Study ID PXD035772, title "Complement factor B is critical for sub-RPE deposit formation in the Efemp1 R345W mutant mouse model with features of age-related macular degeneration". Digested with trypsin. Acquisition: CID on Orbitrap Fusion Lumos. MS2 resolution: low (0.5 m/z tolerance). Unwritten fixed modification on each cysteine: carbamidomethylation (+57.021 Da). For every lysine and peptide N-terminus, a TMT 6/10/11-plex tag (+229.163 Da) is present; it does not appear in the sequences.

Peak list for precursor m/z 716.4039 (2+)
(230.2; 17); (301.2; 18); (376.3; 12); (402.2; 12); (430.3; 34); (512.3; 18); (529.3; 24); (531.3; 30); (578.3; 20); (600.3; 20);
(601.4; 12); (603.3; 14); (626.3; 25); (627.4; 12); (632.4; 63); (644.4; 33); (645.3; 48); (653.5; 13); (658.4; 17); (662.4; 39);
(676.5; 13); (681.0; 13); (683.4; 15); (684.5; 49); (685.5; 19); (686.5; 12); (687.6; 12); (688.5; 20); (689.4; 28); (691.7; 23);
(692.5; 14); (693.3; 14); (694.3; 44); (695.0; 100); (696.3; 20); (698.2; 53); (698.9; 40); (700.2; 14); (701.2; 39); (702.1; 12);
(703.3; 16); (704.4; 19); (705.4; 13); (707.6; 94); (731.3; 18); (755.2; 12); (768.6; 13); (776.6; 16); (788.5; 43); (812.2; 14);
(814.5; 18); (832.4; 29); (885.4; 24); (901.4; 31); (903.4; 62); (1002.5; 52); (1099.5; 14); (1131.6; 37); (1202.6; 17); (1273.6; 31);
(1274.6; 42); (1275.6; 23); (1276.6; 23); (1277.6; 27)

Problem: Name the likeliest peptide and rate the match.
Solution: AETLSTAPVASR (99%)

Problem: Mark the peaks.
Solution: 301.2 = b1 | 402.2 = a2 | 430.3 = b2 | 512.3 = y5-NH3 | 529.3 = y5 | 531.3 = b3 | 600.3 = y6 | 626.3 = b4-H2O | 627.4 = b4-H2O isotope | 644.4 = b4 | 683.4 = y7-H2O | 701.2 = y7 | 702.1 = y7 isotope | 703.3 = a5 | 707.6 = parent-H2O++ | 731.3 = b5 | 788.5 = y8 | 814.5 = b6-H2O | 832.4 = b6 | 885.4 = b7-H2O | 901.4 = y9 | 903.4 = b7 | 1002.5 = y10 | 1099.5 = b9 | 1131.6 = y11

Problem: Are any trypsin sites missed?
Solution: Zero missed sites.

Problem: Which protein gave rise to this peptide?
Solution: Synaptopodin (Synpo, Q8CC35), residues 553 to 564.